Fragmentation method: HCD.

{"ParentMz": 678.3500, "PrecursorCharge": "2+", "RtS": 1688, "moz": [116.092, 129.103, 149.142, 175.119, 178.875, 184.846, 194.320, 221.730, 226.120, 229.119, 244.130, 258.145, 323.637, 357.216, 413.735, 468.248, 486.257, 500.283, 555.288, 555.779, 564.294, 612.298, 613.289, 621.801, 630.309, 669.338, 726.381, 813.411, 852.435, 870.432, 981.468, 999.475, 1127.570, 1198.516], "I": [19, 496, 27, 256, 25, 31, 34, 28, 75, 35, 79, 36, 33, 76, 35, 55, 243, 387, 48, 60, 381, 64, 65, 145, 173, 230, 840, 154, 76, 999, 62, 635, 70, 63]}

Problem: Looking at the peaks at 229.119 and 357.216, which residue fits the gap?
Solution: The gap is 128.097, which matches lysine (K), residue mass 128.095.

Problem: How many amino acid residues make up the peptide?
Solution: Residue count: 12.

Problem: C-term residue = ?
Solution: Arginine, i.e. R.

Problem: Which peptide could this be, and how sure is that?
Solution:
1. LDKEGSPEPLDR	99%

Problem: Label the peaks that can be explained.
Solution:
870.432,y8
726.381,y6
999.475,y9
500.283,y4
564.294,y10 2+
175.119,y1
486.257,b4
669.338,precursor-H2O 2+
630.309,b6
813.411,y7
621.801,y11 2+
244.130,int DK
357.216,b3
1127.570,y10
613.289,b6-NH3
612.298,b6-H2O
981.468,y9-H2O
555.779,y10-NH3 2+
468.248,b4-H2O
555.288,y10-H2O 2+
258.145,int KE
229.119,b2

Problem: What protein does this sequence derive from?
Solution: Leukocyte immunoglobulin-like receptor subfamily A member 6 (LILRA6, Q6PI73), residues 60 to 71.

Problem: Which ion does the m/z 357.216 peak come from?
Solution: m/z 357.216 is b3: the first 3 residues (LDK), charge 1+.

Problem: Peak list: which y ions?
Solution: y1, y4, y6, y7, y8, y9, y10 and y11.